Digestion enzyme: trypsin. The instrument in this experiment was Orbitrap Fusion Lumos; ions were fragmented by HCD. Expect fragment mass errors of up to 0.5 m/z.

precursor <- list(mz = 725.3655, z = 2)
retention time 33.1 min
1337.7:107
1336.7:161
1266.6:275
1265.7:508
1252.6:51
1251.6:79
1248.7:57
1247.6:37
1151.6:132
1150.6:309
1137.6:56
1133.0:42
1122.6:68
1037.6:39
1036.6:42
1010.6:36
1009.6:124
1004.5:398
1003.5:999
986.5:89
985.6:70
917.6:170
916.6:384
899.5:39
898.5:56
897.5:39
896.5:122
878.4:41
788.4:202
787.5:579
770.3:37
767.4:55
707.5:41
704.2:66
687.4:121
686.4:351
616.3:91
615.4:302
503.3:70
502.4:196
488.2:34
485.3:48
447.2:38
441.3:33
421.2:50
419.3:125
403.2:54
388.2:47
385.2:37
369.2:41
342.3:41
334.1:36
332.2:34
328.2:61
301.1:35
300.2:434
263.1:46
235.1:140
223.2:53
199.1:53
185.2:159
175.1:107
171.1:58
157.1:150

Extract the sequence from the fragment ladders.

A neutral mass of 1448.716 Da follows from the precursor at m/z 725.3655 with charge 2+.

We read the y series from the C-terminus, starting from water plus a proton (19.018):
y1 175.1: +156.1 = R
y3 388.2: +213.1 = a gap that may be G + R, or N + V (this step gives no order)
y4 502.4: +114.2 = N
y5 615.4: +113.0 = L/I
y6 686.4: +71.0 = A
y7 787.5: +101.1 = T
y8 916.6: +129.1 = E
y9 1003.5: +86.9 = S
y10 1150.6: +147.1 = F
y11 1265.7: +115.1 = D
y12 1336.7: +71.0 = A
Going from the last y ion to the whole peptide (MH+): 113.0 = L/I

The b-ion series, read from the N-terminus, with a start of 1.007 (one proton):
b2 185.2: +184.2 = a gap that may be A + L/I, or P + S (this step gives no order)
b3 300.2: +115.0 = D
b4 447.2: +147.0 = F

What the steps support is LADFSETALN<213.1>R; they leave the rest open. L = Leu or Ile.

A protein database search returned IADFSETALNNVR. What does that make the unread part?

- NV: calculated 213.111, observed 213.1
Total: 1448.726 Da calculated, 1448.716 Da from the precursor.

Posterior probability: 90%
Peak identities: 175.1 = y1, 388.2 = y3, 502.4 = y4, 615.4 = y5, 686.4 = y6, 787.5 = y7, 916.6 = y8, 1003.5 = y9, 1150.6 = y10, 1265.7 = y11, 1336.7 = y12, 185.2 = b2, 300.2 = b3, 447.2 = b4, 485.3 = y4-NH3, 898.5 = y8-H2O, 985.6 = y9-H2O, 986.5 = y9-NH3, 1248.7 = y11-NH3, 419.3 = a4, 157.1 = a2 or y1-H2O, 503.3 = y4 13C, 616.3 = y5 13C, 687.4 = y6 13C, 788.4 = y7 13C, 917.6 = y8 13C, 1004.5 = y9 13C, 1151.6 = y10 13C, 1266.6 = y11 13C, 1337.7 = y12 13C